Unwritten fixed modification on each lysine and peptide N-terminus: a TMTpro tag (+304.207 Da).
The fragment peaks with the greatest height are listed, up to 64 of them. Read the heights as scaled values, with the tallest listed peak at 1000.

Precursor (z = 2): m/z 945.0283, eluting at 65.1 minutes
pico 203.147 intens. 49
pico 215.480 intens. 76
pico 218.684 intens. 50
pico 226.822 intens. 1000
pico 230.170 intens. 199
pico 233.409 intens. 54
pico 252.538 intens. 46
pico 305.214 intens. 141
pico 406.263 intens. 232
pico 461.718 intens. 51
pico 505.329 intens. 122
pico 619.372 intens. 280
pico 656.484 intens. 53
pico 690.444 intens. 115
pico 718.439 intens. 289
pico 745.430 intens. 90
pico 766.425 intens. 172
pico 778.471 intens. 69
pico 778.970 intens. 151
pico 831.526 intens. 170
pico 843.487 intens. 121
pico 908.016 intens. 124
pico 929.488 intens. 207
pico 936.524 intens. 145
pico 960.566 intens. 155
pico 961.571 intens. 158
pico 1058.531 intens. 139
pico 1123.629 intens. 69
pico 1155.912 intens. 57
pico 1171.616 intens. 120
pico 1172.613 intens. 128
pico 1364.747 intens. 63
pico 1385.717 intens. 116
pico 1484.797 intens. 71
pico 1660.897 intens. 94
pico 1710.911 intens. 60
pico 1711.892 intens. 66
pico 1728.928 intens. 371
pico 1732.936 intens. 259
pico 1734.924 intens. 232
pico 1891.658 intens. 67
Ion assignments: 766.425: y_4, 929.488: y_5 +Y, 1058.531: y_6 +E, 1171.616: y_7 +I, 406.263: b_1 +T, 505.329: b_2 +V, 619.372: b_3 +N, 718.439: b_4 +V, 831.526: b_5 +I, 960.566: b_6 +E, 1123.629: b_7 +Y, 778.471: b_8++ +K, 690.444: a_4, 305.214: tag ion, 961.571: b_6 isotope, 1172.613: y_7 isotope
Assignment: TVNVIEYKEEG
Certainty: 99%
Alternatives: n/a
PTMs: only the fixed ones; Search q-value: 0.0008; Protein: Lipoprotein signal peptidase (lspA, Q6MIB9); Position in protein: 300-310; Species: Bdellovibrio bacteriovorus; Observed mass: 1888.042 Da

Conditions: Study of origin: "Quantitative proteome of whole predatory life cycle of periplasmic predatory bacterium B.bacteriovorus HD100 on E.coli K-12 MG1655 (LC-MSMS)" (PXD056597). Organism of origin: Bdellovibrio bacteriovorus HD100. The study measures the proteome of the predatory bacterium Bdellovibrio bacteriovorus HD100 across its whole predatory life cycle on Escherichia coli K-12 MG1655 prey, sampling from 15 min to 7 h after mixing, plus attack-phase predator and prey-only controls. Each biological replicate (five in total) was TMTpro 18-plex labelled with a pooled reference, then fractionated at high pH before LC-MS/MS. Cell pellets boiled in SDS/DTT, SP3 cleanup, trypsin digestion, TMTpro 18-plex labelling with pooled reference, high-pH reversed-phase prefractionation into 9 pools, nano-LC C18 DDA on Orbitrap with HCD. Experimental condition: strain: HD100 and K-12 MG1655; material: cell pellet; genotype: wild type; medium: Ca/HEPES buffer. Protease used: trypsin. Data were collected on Orbitrap Fusion Lumos.